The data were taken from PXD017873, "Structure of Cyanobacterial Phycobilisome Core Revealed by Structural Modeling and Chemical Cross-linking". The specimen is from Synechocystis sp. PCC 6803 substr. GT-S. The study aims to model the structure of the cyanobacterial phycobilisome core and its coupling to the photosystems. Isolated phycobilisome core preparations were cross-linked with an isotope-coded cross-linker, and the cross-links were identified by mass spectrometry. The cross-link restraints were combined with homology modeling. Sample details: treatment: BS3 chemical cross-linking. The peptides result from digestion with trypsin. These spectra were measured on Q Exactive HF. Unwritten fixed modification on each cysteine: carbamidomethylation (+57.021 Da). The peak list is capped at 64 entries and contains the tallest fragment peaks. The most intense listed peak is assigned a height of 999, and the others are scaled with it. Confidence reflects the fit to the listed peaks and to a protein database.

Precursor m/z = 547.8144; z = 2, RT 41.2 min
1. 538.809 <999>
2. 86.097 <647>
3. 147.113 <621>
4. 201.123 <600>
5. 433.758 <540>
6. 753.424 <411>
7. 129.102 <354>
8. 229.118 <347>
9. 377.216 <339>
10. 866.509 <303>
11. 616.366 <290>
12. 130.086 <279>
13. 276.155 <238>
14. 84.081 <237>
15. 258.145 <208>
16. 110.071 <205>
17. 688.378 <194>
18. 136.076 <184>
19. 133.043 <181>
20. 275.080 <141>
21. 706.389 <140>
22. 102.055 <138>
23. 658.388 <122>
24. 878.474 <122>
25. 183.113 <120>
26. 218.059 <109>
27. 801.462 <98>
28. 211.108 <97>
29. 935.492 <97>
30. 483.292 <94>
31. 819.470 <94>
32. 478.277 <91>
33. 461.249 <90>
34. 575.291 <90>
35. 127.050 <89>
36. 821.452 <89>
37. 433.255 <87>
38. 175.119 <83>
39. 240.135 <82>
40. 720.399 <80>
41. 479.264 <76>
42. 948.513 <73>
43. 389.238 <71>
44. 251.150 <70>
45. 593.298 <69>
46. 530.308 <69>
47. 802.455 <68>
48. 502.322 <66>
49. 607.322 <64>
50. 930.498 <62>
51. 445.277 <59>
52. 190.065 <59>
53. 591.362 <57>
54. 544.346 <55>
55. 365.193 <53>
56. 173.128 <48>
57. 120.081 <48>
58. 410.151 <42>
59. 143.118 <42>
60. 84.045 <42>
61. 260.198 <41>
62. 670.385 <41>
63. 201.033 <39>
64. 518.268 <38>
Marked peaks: 147.113 y1; 276.155 y2; 389.238 y3; 502.322 y4; 616.366 y5; 753.424 y6; 377.216 y6 2+; 866.509 y7; 433.758 y7 2+; 483.292 y8 2+; 229.118 b2; 479.264 b4; 240.135 b4 2+; 706.389 b6; 819.470 b7; 948.513 b8; 129.102 y1-H2O; 130.086 y1-NH3; 258.145 y2-H2O; 211.108 b2-H2O; 461.249 b4-H2O; 575.291 b5-H2O; 688.378 b6-H2O; 801.462 b7-H2O; 930.498 b8-H2O; 102.055 a1; 201.123 a2; 538.809 precursor-H2O 2+; 251.150 internal LH; 365.193 internal LHN; 478.277 internal LHNL; 84.045 imm(E-H2O); 84.081 imm(K-NH3); 86.097 imm(L/I); 110.071 imm(H)
Best candidate: EVLHNLLEK
ID confidence: very high, 99%
Mods: none | Elemental formula: C49H83N13O15 | Matched intensity: 78% | Organism: Synechocystis sp. | Observed mass: 1093.614 Da | Residues whose order the peaks leave open: none